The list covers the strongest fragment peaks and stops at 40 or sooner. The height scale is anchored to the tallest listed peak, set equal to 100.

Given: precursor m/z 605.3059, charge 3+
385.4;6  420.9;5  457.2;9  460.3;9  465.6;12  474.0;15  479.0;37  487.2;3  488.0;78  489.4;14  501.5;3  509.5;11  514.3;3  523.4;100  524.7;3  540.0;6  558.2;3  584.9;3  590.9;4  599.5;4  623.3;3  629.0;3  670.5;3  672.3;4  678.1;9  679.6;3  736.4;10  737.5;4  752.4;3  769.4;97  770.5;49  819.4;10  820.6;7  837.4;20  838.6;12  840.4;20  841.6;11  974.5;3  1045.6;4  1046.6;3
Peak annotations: y4 = 457.2; y5 +T = 558.2; y6 +N = 672.3; y7 +P = 769.4; y7^2 = 385.4; y8 +A = 840.4; y8^2 = 420.9; y9^2 +H = 489.4; y10^2 +T = 540.0; y12^2 +YI = 678.1; b2 +[TMT6plex]-DD = 460.3; b3 +Y = 623.3; b4 +I = 736.4; b5 +T = 837.4; b6 +H = 974.5; b6^2 = 488.0; b7 +A = 1045.6; b7^2 = 523.4; b9^2 +PN = 629.0; b10^2 +T = 679.6; y7-NH3 = 752.4; b5-H2O = 819.4; b7-H2O^2 = 514.3; b4 13C = 737.5; y7 13C = 770.5; b5 13C = 838.6; y8 13C = 841.6; b7 13C = 1046.6
Peptide: [TMT6plex]-DDYITHAPNTPQGR (confident, 99%)
Calculated mass: 1812.8958 Da
Precursor mass error: +0.1 ppm
Bond coverage: 9 of 13
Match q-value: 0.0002
From protein: F-actin-capping protein subunit beta (PAPYR_4330, A0ABQ8UK54)

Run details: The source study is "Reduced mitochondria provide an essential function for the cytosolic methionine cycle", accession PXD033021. The biological material was derived from Paratrimastix pyriformis. Conditions of this sample: material: cells; tmt channels: differential centrifugation subcellular fractions (LOPIT). Proteins were cut into peptides with trypsin. Instrument: Orbitrap Fusion (fragmentation by CID). Fragment masses are of low resolution, good to about 0.5 m/z.